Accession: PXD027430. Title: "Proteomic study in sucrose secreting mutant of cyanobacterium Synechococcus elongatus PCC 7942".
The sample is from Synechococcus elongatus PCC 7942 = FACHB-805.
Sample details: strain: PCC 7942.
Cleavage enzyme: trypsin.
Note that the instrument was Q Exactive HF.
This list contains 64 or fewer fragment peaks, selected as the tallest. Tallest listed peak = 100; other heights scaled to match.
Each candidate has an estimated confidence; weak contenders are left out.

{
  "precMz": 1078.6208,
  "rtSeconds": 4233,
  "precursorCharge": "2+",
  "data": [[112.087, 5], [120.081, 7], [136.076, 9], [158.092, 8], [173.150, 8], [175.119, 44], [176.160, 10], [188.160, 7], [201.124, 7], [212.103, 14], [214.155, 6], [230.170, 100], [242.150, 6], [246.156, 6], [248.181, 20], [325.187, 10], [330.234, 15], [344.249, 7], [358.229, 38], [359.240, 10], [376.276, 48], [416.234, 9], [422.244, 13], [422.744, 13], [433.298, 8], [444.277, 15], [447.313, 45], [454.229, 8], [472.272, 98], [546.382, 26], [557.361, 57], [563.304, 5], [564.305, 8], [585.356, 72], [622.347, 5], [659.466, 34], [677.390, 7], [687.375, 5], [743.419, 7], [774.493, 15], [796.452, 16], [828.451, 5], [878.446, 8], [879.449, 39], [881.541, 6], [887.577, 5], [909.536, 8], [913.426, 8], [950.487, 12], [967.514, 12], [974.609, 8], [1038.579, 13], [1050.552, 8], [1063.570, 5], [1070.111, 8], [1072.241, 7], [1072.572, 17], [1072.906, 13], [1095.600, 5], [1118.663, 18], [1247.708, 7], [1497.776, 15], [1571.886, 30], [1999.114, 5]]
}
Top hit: (tmt)-QNLPNLEGSSIDIVAK(tmt) (confident)
Mass error: +0.8 ppm; Matched intensity: 66%; Source protein: Transketolase (Synpcc7942_0538, Q31QU9); Stretches of unproven order: P4-N5
Assignments: 376.28: y1, 447.31: y2, 546.38: y3, 659.47: y4, 774.49: y5, 887.58: y6, 974.61: y7, 1118.66: y9, 1247.71: y10, 1571.89: y13, 358.23: b1, 472.27: b2, 585.36: b3, 796.45: b5, 909.54: b6, 1038.58: b7, 1095.60: b8, 1497.78: b12, 330.23: a1, 444.28: a2, 557.36: a3, 881.54: a6, 1070.11: p-NH3^2, 201.12: int SI, 212.10: int PN, 325.19: int NLP, 454.23: int PNLE, 230.17: tag ion